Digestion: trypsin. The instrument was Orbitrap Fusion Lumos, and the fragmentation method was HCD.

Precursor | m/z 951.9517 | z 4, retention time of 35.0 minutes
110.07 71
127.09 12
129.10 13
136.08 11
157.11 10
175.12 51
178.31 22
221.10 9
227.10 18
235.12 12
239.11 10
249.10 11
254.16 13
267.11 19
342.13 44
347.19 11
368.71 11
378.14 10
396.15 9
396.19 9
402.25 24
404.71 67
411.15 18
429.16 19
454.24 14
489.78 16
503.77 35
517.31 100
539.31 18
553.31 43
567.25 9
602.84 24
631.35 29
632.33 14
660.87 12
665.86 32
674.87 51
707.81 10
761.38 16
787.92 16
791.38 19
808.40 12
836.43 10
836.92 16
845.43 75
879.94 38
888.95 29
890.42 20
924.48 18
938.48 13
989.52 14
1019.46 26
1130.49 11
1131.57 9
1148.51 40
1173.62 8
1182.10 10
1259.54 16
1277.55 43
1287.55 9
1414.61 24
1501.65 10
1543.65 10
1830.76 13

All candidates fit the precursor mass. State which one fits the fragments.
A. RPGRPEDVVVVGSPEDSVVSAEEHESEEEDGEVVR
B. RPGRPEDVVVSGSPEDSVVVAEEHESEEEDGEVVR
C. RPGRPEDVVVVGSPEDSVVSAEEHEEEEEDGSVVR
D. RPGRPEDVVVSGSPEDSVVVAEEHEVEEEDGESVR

Best fit: C

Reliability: 99%
Interpreted peaks:
* 110.07 = imm(H)
* 157.11 = y1-H2O
* 175.12 = y1
* 227.10 = internal PE
* 239.11 = internal EH-CO
* 249.10 = internal EH-H2O
* 254.16 = b2
* 267.11 = internal EH
* 342.13 = internal PED
* 347.19 = b6²⁺
* 378.14 = internal EEH-H2O
* 396.15 = internal EEH
* 396.19 = b7-NH3²⁺
* 404.71 = b7²⁺
* 429.16 = internal SPED
* 454.24 = b8²⁺
* 503.77 = b9²⁺
* 517.31 = y5
* 553.31 = b10²⁺
* 602.84 = b11²⁺
* 631.35 = b12²⁺
* 632.33 = y6
* 665.86 = b13-H2O²⁺
* 674.87 = b13²⁺
* 707.81 = y12²⁺
* 761.38 = y7
* 787.92 = b15²⁺
* 791.38 = b7-NH3
* 808.40 = b7
* 836.43 = b16-H2O²⁺
* 836.92 = b16-NH3²⁺
* 845.43 = b16²⁺
* 879.94 = b17-H2O²⁺
* 888.95 = b17²⁺
* 890.42 = y8
* 938.48 = b18²⁺
* 989.52 = b9-NH3
* 1019.46 = y9
* 1130.49 = y10-H2O
* 1131.57 = b22²⁺
* 1148.51 = y10
* 1259.54 = y11-H2O
* 1277.55 = y11
* 1414.61 = y12
* 1543.65 = y13
* 1830.76 = y16